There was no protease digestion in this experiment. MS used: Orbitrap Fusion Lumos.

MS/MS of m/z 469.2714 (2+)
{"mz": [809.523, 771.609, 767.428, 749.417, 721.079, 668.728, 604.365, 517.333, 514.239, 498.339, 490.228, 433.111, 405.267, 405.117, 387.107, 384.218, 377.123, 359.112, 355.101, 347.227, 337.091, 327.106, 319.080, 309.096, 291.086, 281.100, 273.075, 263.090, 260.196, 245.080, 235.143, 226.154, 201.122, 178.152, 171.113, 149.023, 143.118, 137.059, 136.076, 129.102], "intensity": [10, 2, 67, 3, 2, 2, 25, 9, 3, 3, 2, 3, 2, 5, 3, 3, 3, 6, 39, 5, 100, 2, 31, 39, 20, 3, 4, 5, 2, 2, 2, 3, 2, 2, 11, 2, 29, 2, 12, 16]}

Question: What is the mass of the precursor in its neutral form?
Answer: Computed: 936.528 Da. Method: (m/z − 1.00728) × 2.

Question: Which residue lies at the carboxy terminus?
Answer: Residue: lysine (K).

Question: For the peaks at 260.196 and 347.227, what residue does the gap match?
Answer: That is a gap of 87.031, so it matches serine (S) (residue mass 87.032).

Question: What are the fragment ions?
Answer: y(2) = 260.196 | y(3) = 347.227 | y(5) = 517.333 | y(6) = 604.365 | y(7) = 767.428 | y(7)++ = 384.218 | b(2) = 171.113 | y(1)-H2O = 129.102 | y(7)-H2O = 749.417 | a(2) = 143.118 | immonium Y = 136.076

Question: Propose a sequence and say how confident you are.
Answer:
* AVYSGISLK	0.99